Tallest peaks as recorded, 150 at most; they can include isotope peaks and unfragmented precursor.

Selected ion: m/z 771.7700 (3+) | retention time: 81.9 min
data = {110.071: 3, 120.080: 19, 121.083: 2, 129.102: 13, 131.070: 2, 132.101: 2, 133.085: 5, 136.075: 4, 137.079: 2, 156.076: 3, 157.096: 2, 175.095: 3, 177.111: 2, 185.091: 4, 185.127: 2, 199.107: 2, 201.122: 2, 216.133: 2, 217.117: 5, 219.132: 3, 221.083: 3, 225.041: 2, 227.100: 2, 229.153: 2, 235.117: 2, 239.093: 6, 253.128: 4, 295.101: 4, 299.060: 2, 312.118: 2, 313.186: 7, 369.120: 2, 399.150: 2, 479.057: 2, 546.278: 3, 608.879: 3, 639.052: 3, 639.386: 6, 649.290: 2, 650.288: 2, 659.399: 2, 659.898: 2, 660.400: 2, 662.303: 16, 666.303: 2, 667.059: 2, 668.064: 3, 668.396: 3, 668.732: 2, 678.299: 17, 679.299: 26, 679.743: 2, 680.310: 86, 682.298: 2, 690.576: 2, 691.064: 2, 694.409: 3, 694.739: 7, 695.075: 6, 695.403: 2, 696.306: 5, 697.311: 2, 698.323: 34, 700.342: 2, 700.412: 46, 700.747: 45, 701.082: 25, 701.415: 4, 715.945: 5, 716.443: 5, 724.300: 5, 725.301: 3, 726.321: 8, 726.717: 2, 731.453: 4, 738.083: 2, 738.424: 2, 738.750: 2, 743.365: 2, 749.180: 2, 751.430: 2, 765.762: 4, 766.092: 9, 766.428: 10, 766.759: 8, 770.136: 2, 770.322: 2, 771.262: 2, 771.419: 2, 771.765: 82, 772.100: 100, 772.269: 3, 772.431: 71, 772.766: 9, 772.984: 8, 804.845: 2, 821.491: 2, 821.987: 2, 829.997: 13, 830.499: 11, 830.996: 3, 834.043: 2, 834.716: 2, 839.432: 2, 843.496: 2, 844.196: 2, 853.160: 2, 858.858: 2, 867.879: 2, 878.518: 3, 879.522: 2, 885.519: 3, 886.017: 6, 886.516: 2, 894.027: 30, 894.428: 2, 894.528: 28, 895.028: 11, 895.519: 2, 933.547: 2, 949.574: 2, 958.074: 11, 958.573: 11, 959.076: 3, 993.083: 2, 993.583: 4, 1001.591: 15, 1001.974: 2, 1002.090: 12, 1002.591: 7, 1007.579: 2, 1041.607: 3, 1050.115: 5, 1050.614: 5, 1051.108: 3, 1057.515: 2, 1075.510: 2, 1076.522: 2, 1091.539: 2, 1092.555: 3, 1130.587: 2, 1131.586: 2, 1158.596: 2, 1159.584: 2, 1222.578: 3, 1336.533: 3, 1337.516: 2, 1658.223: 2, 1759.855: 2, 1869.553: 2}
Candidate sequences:
#1 (+42.01)-GDPSKQDILTIFKRLRSVPT (probable)
Modifications: acetylation on the N-terminus; Chemical formula: C103H173N29O31; Theoretical neutral mass: 2312.2852 Da; Error: +1.3 ppm; Bond coverage: 9 of 19; Source protein: ADP-ribosylation factor GTPase-activating protein 3 (ARFGAP3, Q9NP61); Position in protein: 2-21; Precursor neutral mass: 2312.288 Da; Residues the ladder does not order: G1-D2, D7-I8, I11-V18, P19-T20
Explained peaks:
120.080 imm(F)
121.083 imm(F) M+1
199.107 y2-H2O+
217.117 y2+
312.118 b3+
313.186 int PSK
399.150 b4+
608.879 y10++
659.399 y11++
659.898 y11++ M+1
660.400 y11++ M+2
668.064 y17+++
668.396 y17+++ M+1
668.732 y17+++ M+2
700.412 y18+++
700.747 y18+++ M+1
701.082 y18+++ M+2
701.415 y18+++ M+3
715.945 y12++
716.443 y12++ M+1
765.762 precursor-H2O+++
766.092 precursor-NH3+++
766.428 precursor-NH3+++ M+1
766.759 precursor-NH3+++ M+2
771.765 precursor+++
772.100 precursor+++ M+1
772.431 precursor+++ M+2
772.766 precursor+++ M+3
821.491 y14-NH3++
821.987 y14-NH3++ M+1
829.997 y14++
830.499 y14++ M+1
830.996 y14++ M+2
885.519 y15-NH3++
886.017 y15-NH3++ M+1
886.516 y15-NH3++ M+2
894.027 y15++
894.528 y15++ M+1
895.028 y15++ M+2
958.074 y16++
958.573 y16++ M+1
959.076 y16++ M+2
993.083 y17-NH3++
993.583 y17-NH3++ M+1
1001.591 y17++
1002.090 y17++ M+1
1002.591 y17++ M+2
1041.607 y18-NH3++
1050.115 y18++
1050.614 y18++ M+1
1051.108 y18++ M+2

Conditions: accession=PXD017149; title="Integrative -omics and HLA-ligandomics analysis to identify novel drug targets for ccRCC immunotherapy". Sample source (organism): Homo sapiens. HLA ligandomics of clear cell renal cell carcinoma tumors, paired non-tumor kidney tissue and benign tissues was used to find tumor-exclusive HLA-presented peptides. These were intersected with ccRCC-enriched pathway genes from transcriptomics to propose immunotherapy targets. HLA class I (W6/32) and class II (Tü39, L243) peptide complexes immunoaffinity purified from tissue; peptides analysed by reversed-phase nanoLC-MS/MS on LTQ Orbitrap, five technical replicates per sample; Proteome Discoverer search, unspecific cleavage, 5% FDR. Recorded for this sample: material: tumor tissue; clinical group: clear cell renal cell carcinoma; extract: HLA class II peptides (Tü39 and L243 immunoprecipitation). Proteolytic digestion was not part of the sample preparation. How were the spectra acquired? On LTQ Orbitrap, using HCD.